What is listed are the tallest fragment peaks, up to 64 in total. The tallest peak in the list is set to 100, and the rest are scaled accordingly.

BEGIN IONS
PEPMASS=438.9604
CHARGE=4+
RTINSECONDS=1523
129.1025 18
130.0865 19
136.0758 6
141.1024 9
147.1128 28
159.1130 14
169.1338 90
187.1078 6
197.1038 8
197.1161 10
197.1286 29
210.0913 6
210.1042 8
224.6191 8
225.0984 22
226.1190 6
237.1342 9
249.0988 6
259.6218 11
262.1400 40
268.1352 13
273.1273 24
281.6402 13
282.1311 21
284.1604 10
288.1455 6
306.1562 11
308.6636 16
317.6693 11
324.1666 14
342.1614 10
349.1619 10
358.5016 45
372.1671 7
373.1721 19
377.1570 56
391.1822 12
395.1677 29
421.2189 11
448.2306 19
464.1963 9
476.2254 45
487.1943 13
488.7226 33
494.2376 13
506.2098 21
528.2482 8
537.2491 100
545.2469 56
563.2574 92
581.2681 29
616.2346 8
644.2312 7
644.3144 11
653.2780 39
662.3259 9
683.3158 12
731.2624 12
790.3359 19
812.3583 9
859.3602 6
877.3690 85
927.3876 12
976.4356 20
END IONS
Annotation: y1 +K = 147.1128, y2 +D = 262.1400, y3 +E = 391.1822, y4 +D = 506.2098, y5 +F = 653.2780, y6 +H = 790.3359, y7 +S = 877.3690, y8 +V = 976.4356, y8 2+ = 488.7226, y9 2+ +P = 537.2491, y9 3+ = 358.5016, b3 +EQH = 395.1677, b4 +V = 494.2376, b5 +S = 581.2681, y1-H2O = 129.1025, y1-NH3 = 130.0865, y3-H2O = 373.1721, y7-H2O = 859.3602, y9-H2O 2+ = 528.2482, b3-H2O = 377.1570, b4-H2O = 476.2254, b5-H2O = 563.2574, b5-H2O 2+ = 282.1311, b6-H2O = 662.3259, VS-CO internal = 159.1130, VP-CO internal = 169.1338, VS internal = 187.1078, SH-CO internal = 197.1038, VP internal = 197.1286, SH internal = 225.0984, HV internal = 237.1342, SVP internal = 284.1604, HVS-H2O internal = 306.1562, HVS internal = 324.1666, SHF internal = 372.1671, PVSH internal = 421.2189, SHFD internal = 487.1943, PVSHFD internal = 683.3158
Interpretation: EQHVSVPVSHFDEDK (confident, 99%)
Share of listed intensity explained: 77%
Bonds covered: 12 of 14
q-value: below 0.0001
Protein: Glutamine synthetase (glnA1, Q0K990)
Protein positions: 31-45

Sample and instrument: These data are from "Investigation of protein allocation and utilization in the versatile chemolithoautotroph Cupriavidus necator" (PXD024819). Sample from Cupriavidus necator H16. Experimental condition: strain: H16 (DSM 428); genome: GCA_000009285.2; material: whole cells; setting: chemostat steady state; medium: minimal medium, ammonium limitation (fructose carbon source); dilution rate: 0.25 per hour. Digestion enzyme: trypsin. Peptides were fragmented with HCD and the spectra were recorded on Q Exactive HF.